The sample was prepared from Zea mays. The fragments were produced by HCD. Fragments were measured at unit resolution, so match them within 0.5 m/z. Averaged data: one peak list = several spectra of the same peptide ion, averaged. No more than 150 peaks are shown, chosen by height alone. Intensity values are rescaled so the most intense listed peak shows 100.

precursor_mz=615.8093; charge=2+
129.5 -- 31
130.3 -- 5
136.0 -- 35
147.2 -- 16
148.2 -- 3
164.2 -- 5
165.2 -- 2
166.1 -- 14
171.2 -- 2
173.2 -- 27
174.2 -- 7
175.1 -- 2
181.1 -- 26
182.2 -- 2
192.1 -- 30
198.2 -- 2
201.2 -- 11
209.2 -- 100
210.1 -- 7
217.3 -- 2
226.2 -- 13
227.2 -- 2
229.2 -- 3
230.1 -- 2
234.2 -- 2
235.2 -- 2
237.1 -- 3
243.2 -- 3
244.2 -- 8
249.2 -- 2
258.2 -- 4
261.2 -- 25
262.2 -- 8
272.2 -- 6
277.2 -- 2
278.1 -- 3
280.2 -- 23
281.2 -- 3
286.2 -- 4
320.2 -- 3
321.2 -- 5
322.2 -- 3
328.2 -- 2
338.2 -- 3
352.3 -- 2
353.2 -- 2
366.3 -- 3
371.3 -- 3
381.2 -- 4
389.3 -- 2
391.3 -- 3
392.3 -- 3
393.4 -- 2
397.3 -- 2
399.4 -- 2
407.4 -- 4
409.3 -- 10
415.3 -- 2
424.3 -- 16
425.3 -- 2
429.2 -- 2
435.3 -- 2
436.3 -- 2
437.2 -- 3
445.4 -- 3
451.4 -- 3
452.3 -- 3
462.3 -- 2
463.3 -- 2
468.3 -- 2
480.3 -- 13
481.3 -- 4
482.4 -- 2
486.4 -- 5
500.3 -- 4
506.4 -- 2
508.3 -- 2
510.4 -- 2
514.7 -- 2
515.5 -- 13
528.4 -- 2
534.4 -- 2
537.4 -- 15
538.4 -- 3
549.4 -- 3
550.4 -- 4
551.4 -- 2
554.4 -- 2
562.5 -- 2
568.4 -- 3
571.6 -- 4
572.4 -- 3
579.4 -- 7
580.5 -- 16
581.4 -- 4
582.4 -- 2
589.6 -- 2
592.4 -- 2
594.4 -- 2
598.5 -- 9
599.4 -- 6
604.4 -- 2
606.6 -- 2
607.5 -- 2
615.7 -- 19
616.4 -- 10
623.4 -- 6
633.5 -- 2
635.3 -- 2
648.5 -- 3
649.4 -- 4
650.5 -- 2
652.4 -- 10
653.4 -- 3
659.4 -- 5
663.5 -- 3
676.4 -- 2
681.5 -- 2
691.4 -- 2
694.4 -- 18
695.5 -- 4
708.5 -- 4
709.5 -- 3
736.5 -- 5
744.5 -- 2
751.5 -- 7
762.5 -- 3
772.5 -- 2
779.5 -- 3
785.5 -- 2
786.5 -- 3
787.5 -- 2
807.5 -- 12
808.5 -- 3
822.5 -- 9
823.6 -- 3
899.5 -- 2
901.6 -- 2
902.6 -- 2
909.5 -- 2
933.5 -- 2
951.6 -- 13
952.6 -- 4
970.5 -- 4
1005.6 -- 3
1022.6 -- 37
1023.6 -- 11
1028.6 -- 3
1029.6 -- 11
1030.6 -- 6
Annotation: [(136.0, "immonium Y"), (147.2, "y1"), (181.1, "a2"), (192.1, "b2-NH3"), (209.2, "b2"), (243.2, "y2-H2O"), (244.2, "y2-NH3"), (261.2, "y2"), (280.2, "b3"), (381.2, "a4"), (391.3, "b4-H2O"), (409.3, "b4"), (424.3, "y3"), (425.3, "y3 M+1"), (462.3, "b5-H2O"), (480.3, "b5"), (481.3, "b5 M+1"), (537.4, "y4"), (538.4, "y4 M+1"), (579.4, "b6"), (580.5, "y10++"), (652.4, "y5"), (653.4, "y5 M+1"), (676.4, "b7-H2O"), (694.4, "b7"), (695.5, "b7 M+1"), (751.5, "y6"), (807.5, "b8"), (808.5, "b8 M+1"), (822.5, "y7"), (823.6, "y7 M+1"), (933.5, "y8-H2O"), (951.6, "y8"), (970.5, "b9"), (1005.6, "y9-NH3"), (1022.6, "y9"), (1023.6, "y9 M+1")]
Possible identities:
  AHAEAVDLYNK (prob. 99%)
Formula: C54H83N15O18 | Theoretical neutral mass: 1229.6041 Da | Intensity explained: 52% | Bond coverage: 10 of 10 | Order not fixed by the main ion series: none